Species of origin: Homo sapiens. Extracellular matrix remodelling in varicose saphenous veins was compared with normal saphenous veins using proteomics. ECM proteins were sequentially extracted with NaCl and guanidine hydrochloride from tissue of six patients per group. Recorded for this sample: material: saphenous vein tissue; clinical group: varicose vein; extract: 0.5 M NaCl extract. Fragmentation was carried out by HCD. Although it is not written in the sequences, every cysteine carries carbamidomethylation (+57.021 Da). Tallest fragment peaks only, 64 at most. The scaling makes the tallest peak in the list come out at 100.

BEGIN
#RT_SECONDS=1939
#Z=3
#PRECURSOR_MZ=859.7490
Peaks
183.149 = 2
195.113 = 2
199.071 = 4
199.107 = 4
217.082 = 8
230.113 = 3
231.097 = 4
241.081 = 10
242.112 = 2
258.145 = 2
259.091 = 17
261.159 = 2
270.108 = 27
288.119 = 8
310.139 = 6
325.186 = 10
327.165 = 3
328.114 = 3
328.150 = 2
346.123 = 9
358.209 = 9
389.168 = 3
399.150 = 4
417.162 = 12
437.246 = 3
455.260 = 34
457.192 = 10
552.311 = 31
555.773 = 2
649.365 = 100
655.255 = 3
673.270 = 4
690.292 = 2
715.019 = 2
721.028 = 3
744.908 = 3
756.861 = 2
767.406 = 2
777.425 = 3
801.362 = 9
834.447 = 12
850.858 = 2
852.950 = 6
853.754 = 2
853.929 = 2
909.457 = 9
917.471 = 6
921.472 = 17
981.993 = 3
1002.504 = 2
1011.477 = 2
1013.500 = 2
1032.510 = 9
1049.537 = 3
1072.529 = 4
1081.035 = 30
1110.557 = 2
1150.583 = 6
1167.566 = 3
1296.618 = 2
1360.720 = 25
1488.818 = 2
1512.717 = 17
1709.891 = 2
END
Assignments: y3+ +GGK at 261.16, y4+ +P at 358.21, y5+ +P at 455.26, y6+ +P at 552.31, y7+ +P at 649.37, y7++ at 325.19, y9+ +GA at 777.43, y10+ +G at 834.45, y11+ +S at 921.47, y12+ +Q at 1049.54, y13+ +T at 1150.58, y15+ +PL at 1360.72, y16+ +K at 1488.82, y16++ at 744.91, y18++ +SE at 852.95, y19++ +E at 917.47, y20++ +E at 981.99, y21++ +T at 1032.51, y22++ +P at 1081.04, b3+ +ASE at 288.12, b4+ +E at 417.16, y22-NH3++ at 1072.53, b3-H2O+ at 270.11, b4-H2O+ at 399.15, a4+ at 389.17, p-H2O+++ at 853.75, int. PP at 195.11, int. SE-H2O at 199.07, int. PT at 199.11, int. SE at 217.08, int. TQ at 230.11, int. TE at 231.10, int. EE-H2O at 241.08, int. EK at 258.15, int. EE at 259.09, int. EPT-H2O at 310.14, int. SEE-H2O at 328.11, int. EPT at 328.15, int. SEE at 346.12, int. EEPT at 457.19, int. PTEESE at 673.27
First choice: ASEEPTEESEKPLTQSGGAPPPPGGK
P(correct): 0.99
Could also be: none
Modified residues: none | Elemental formula: C109H173N29O43 | Calculated mass: 2576.2242 Da | Backbone bonds with an ion: 18 of 25 | Species: Homo sapiens | Precursor neutral mass: 2576.225 Da | Order not fixed by the main ion series: A1-E3, S9-E10, P12-L13, G18-A19, G24-K26